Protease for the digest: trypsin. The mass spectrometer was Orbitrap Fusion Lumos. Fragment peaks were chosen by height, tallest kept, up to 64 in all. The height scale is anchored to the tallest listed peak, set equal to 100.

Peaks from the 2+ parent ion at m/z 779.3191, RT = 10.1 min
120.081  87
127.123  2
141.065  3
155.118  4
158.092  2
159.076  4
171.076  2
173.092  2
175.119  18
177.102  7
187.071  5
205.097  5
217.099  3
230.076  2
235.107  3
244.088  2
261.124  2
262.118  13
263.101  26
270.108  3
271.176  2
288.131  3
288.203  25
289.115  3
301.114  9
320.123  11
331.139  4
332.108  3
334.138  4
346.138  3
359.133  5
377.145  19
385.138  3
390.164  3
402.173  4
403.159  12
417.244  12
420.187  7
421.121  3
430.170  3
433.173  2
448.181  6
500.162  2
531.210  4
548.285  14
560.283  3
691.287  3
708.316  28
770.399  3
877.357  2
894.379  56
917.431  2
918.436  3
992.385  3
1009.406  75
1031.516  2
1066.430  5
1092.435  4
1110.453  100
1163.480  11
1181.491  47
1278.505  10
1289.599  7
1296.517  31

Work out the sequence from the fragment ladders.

The precursor has m/z 779.3191 and charge 2+, which gives a neutral mass of 1556.624 Da.

For the y series, read from the C-terminus and start from water plus a proton (19.018):
y1 175.119: +156.101 = R
y2 288.203: +113.084 = L/I
y3 417.244: +129.041 = E
y4 548.285: +131.041 = M
y5 708.316: +160.031 = C(+57.02)
y? 894.379: +186.063 = possibly W, or A + D, or E + G (order not shown)
y? 1009.406: +115.027 = D
y? 1110.453: +101.047 = T
y? 1181.491: +71.038 = A
y? 1296.517: +115.026 = D
Step from the final y ion to the whole peptide (MH+): 261.11 = possibly F + N (order not shown)

b ions in order from the N-terminus, measured from a proton (1.007):
b? 262.118: +261.111 = possibly F + N (order not shown)
b? 377.145: +115.027 = D
b? 448.181: +71.036 = A

So far the sequence reads (261.111 Da)DATD(186.063 Da)C[+57.0215]MELR, with masses in place of the unread parts. Mass does not tell L from I, so L stands for either.

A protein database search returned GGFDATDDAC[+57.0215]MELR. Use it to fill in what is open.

Gap 261.111 -> GGF (261.111)
Gap 186.063 -> DA (186.064)
Peptide mass: 1556.624 Da (calculated).

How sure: 0.99
Peak annotations: 1110.453: y9 | 120.081: F immonium | 1009.406: y8 | 894.379: y7 | 1181.491: y10 | 1296.517: y11 | 708.316: y5 | 263.101: internal-FD | 288.203: y2 | 377.145: b4 | 175.119: y1 | 548.285: y4 | 262.118: b3 | 417.244: y3 | 1163.480: y10-H2O | 320.123: internal-GFD | 1278.505: y11-H2O | 420.187: a5 | 177.102: internal-GF-CO | 448.181: b5 | 359.133: b4-H2O | 187.071: internal-DA | 205.097: internal-GF | 159.076: internal-DA-CO | 1092.435: y9-H2O | 334.138: internal-FDA | 235.107: internal-FD-CO | 421.121: internal-C[+57.0215]ME | 332.108: internal-TDD | 691.287: y5-NH3 | 992.385: y8-NH3 | 430.170: b5-H2O | 158.092: y1-NH3 | 271.176: y2-NH3 | 173.092: internal-AT | 877.357: y7-NH3